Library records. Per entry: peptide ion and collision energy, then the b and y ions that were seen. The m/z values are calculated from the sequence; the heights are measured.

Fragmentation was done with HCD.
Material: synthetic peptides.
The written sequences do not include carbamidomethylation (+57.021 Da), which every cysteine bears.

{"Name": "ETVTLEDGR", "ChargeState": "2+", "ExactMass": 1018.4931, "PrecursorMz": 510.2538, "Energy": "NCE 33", "mz_values": [175.1190, 231.0975, 232.1404, 295.1506, 330.1660, 345.6745, 347.1674, 476.2100, 544.2977, 589.2940, 690.3417, 789.4101, 890.4578], "intensity_values": [3.16, 14.51, 44.63, 3.42, 1.04, 3.31, 21.59, 65.58, 0.23, 59.38, 100.00, 34.79, 2.53], "annotation": ["y1+", "b2+", "y2+", "y5++", "b3+", "y6++", "y3+", "y4+", "b5+", "y5+", "y6+", "y7+", "y8+"]}

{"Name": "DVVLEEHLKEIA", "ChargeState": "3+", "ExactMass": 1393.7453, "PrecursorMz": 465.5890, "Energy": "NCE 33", "mz_values": [203.1390, 215.1026, 314.1711, 332.1816, 355.7134, 420.2347, 460.2766, 484.7560, 541.2980, 573.3607, 590.8323, 710.4196, 839.4622, 968.5048, 1063.5782, 1081.5887], "intensity_values": [32.20, 100.00, 10.88, 3.07, 9.78, 8.50, 18.02, 16.97, 43.33, 9.50, 29.61, 9.81, 6.61, 11.85, 0.48, 3.09], "annotation": ["y2+", "b2+", "b3+", "y3+", "y6++", "y7++", "y4+", "y8++", "y9++", "y5+", "y10++", "y6+", "y7+", "y8+", "b9+", "y9+"]}

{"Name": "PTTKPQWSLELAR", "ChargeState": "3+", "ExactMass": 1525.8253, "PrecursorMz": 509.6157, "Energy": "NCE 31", "mz_values": [175.1190, 199.1077, 246.1561, 301.1870, 344.7030, 359.2401, 420.2242, 428.2504, 463.7402, 488.2827, 550.2984, 601.3668, 614.3458, 653.3617, 664.8697, 688.3988, 715.3936, 874.4781, 1099.5895], "intensity_values": [11.38, 21.41, 4.57, 3.55, 3.11, 13.49, 6.35, 5.03, 9.55, 34.74, 33.52, 30.20, 23.85, 11.35, 41.21, 41.28, 100.00, 19.20, 49.07], "annotation": ["y1+", "b2+", "y2+", "y5++", "y6++", "y3+", "b7++", "b4+", "b8++", "y4+", "y9++", "y5+", "y10++", "b6+", "y11++", "y6+", "y12++", "y7+", "y9+"]}

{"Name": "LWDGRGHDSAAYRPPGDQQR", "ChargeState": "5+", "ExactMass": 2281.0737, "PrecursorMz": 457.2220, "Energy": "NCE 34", "mz_values": [175.1190, 303.1775, 420.2144, 431.2361, 449.2251, 469.2174, 512.7334, 558.7809, 594.2994, 623.3018, 629.8180, 661.6440, 673.3340, 730.8475, 797.3900], "intensity_values": [63.48, 21.74, 12.41, 35.77, 14.00, 10.29, 11.32, 31.13, 100.00, 32.93, 46.12, 85.79, 46.04, 22.19, 24.46], "annotation": ["y1+", "y2+", "y11+++", "y3+", "y12+++", "b8++", "b9++", "y9++", "y10++", "y17+++", "y11++", "y18+++", "y12++", "y13++", "y7+"]}

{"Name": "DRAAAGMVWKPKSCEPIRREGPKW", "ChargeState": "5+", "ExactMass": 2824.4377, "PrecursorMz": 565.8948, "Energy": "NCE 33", "mz_values": [205.0972, 243.1270, 271.6377, 272.1353, 333.1921, 337.1580, 343.1725, 380.2209, 414.2096, 430.2449, 479.7318, 485.2467, 487.2664, 505.5893, 542.2681, 548.2876, 569.8276, 580.6385, 623.3369, 634.3489, 656.3531, 673.3086, 685.3633, 714.3643, 718.3860, 737.3860, 757.8802, 762.0662, 772.3770, 781.0734, 804.7524, 821.9277, 844.4058, 870.4541, 934.5016, 958.4564, 1027.5413, 1086.5513], "intensity_values": [15.48, 0.91, 2.53, 5.72, 1.38, 1.74, 10.45, 2.97, 27.61, 0.61, 0.92, 14.25, 2.07, 1.97, 71.88, 4.07, 12.65, 46.09, 26.86, 2.39, 15.99, 48.29, 27.66, 5.47, 22.28, 2.17, 22.13, 5.46, 16.72, 11.91, 2.80, 11.47, 1.19, 100.00, 8.14, 4.35, 3.54, 0.97], "annotation": ["y1+", "b5++", "b6++", "b2+", "y2+", "b7++", "b3+", "y9+++", "b4+", "y3+", "b9++", "b5+", "y4+", "y12+++", "b6+", "y13+++", "y9++", "y14+++", "y15+++", "y10++", "b12++", "b7+", "y16+++", "y11++", "y17+++", "b19+++", "y12++", "y18+++", "b8+", "y19+++", "y20+++", "y13++", "b15++", "y14++", "y15++", "b9+", "y16++", "b10+"]}

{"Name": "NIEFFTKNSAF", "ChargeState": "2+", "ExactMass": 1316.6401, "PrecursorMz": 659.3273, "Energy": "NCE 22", "mz_values": [166.0863, 228.1343, 237.1234, 324.1554, 357.1768, 438.1983, 497.7533, 504.2453, 541.2693, 545.7639, 566.2933, 576.7878, 602.3058, 651.3137, 667.3409, 752.3614, 814.4094, 880.4564, 961.4778, 994.4993, 1081.5312, 1090.5204, 1152.5684], "intensity_values": [44.80, 74.66, 14.76, 3.35, 46.66, 2.54, 5.46, 19.15, 22.66, 6.85, 12.68, 14.38, 3.15, 13.22, 29.59, 7.25, 44.58, 4.18, 61.43, 5.87, 15.69, 100.00, 24.91], "annotation": ["y1+", "b2+", "y2+", "y3+", "b3+", "y4+", "b8++", "b4+", "b9++", "y9++", "y5+", "b10++", "y10++", "b5+", "y6+", "b6+", "y7+", "b7+", "y8+", "b8+", "b9+", "y9+", "b10+"]}

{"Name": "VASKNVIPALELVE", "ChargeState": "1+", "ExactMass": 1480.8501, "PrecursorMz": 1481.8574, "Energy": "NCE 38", "mz_values": [148.0604, 171.1128, 247.1288, 258.1448, 386.2398, 500.2827, 599.3511, 712.4352], "intensity_values": [2.29, 21.78, 7.21, 8.67, 18.05, 100.00, 47.12, 15.54], "annotation": ["y1+", "b2+", "y2+", "b3+", "b4+", "b5+", "b6+", "b7+"]}

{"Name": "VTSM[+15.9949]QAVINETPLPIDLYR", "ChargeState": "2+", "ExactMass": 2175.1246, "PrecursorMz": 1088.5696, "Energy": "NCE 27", "mz_values": [175.1190, 338.1823, 435.1908, 451.2664, 563.2494, 566.2933, 634.2865, 733.3549, 776.4301, 846.4390, 944.9955, 960.4819, 986.5670, 1087.6146, 1089.5245, 1190.5721, 1216.6572, 1330.7002, 1443.7842, 1542.8527, 1613.8898, 1741.9484], "intensity_values": [13.96, 11.63, 4.49, 18.86, 10.66, 20.89, 37.50, 39.48, 74.90, 24.06, 4.55, 5.41, 99.85, 51.12, 18.77, 13.72, 27.81, 98.00, 100.00, 32.45, 17.03, 6.39], "annotation": ["y1+", "y2+", "b4+", "y3+", "b5+", "y4+", "b6+", "b7+", "y6+", "b8+", "y16++", "b9+", "y8+", "y9+", "b10+", "b11+", "y10+", "y11+", "y12+", "y13+", "y14+", "y15+"]}

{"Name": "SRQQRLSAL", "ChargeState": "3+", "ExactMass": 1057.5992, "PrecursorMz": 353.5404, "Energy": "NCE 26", "mz_values": [132.1019, 203.1390, 244.1404, 328.6830, 385.2250, 428.7410, 464.2596, 500.2576, 559.3562, 856.4748], "intensity_values": [30.57, 2.90, 3.83, 10.53, 5.24, 59.81, 100.00, 0.75, 0.62, 3.17], "annotation": ["y1+", "y2+", "b2+", "b5++", "b6++", "b7++", "b8++", "b4+", "y5+", "b7+"]}

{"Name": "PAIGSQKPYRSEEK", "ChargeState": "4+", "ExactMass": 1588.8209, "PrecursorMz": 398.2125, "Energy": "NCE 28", "mz_values": [147.1128, 169.0972, 276.1554, 282.1812, 303.4872, 339.2027, 406.2009, 417.8824, 426.2347, 436.8896, 438.8982, 454.7273, 474.5843, 481.9124, 498.2633, 518.7747, 554.2933, 582.8040, 626.3200, 654.8307, 711.3728, 811.3945, 908.4472], "intensity_values": [11.07, 19.79, 9.44, 7.04, 6.16, 5.66, 2.16, 1.65, 6.34, 14.65, 6.67, 100.00, 28.10, 6.69, 22.74, 11.76, 4.35, 2.27, 6.13, 80.71, 3.29, 4.11, 10.61], "annotation": ["y1+", "b2+", "y2+", "b3+", "y7+++", "b4+", "y6++", "y10+++", "b5+", "y11+++", "b12+++", "y7++", "y12+++", "b13+++", "y13+++", "y8++", "b6+", "y9++", "y10++", "y11++", "y12++", "y6+", "y7+"]}

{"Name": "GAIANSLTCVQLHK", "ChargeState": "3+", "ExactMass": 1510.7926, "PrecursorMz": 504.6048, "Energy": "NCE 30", "mz_values": [129.0659, 147.1128, 242.1499, 284.1717, 313.1870, 392.7104, 397.2558, 443.2342, 499.7762, 525.3143, 543.2922, 600.3137, 624.3828, 635.8323, 683.3508, 692.3743, 784.4134, 885.4611, 998.5452, 1085.5771, 1199.6201], "intensity_values": [26.71, 21.48, 36.25, 26.93, 3.27, 2.96, 17.22, 19.42, 16.97, 19.06, 37.28, 50.63, 16.55, 91.02, 2.28, 18.87, 43.46, 100.00, 22.18, 19.91, 6.08], "annotation": ["b2+", "y1+", "b3+", "y2+", "b4+", "y6++", "y3+", "y7++", "y8++", "y4+", "y9++", "y10++", "y5+", "y11++", "b13++", "y12++", "y6+", "y7+", "y8+", "y9+", "y10+"]}

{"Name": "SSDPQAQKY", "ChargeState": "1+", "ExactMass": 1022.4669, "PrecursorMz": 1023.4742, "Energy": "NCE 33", "mz_values": [310.1761, 509.2718, 515.2096, 586.2467, 714.3053, 734.3832], "intensity_values": [14.29, 23.91, 17.85, 47.00, 23.25, 100.00], "annotation": ["y2+", "y4+", "b5+", "b6+", "b7+", "y6+"]}

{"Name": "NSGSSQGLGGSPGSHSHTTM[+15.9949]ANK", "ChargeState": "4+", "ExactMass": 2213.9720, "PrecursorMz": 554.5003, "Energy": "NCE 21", "mz_values": [202.0822, 346.1357, 428.5314, 453.2109, 457.5421, 476.5493, 495.5564, 521.7404, 533.2511, 552.2582, 594.9445, 618.2478, 623.9551, 642.2935, 652.9658, 671.9730, 685.8095, 700.9836, 714.3203, 731.3318, 742.8310, 799.3730, 827.8837, 845.3748], "intensity_values": [12.00, 1.51, 14.18, 1.72, 3.31, 3.72, 19.26, 2.95, 6.85, 13.82, 2.97, 26.95, 6.27, 40.62, 4.95, 24.63, 7.18, 8.59, 28.56, 3.85, 100.00, 5.47, 10.59, 1.75], "annotation": ["b2+", "b4+", "y12+++", "y8++", "y13+++", "y14+++", "y15+++", "y9++", "y16+++", "y17+++", "y18+++", "b7+", "y19+++", "y12++", "y20+++", "y21+++", "y13++", "y22+++", "y14++", "b8+", "y15++", "y16++", "y17++", "b10+"]}

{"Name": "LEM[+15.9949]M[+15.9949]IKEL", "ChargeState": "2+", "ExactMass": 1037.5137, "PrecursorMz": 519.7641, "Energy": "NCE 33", "mz_values": [132.1019, 243.1339, 261.1445, 389.2395, 389.6955, 390.1693, 398.7008, 454.2168, 463.2221, 502.3235, 537.2047, 649.3589, 778.3838, 796.3943, 907.4263, 925.4369], "intensity_values": [27.95, 100.00, 2.37, 48.68, 3.20, 22.28, 9.84, 10.94, 5.94, 15.88, 29.00, 19.13, 6.60, 37.55, 13.15, 26.25], "annotation": ["y1+", "b2+", "y2+", "y3+", "b6++", "b3+", "y6++", "b7++", "y7++", "y4+", "b4+", "y5+", "b6+", "y6+", "b7+", "y7+"]}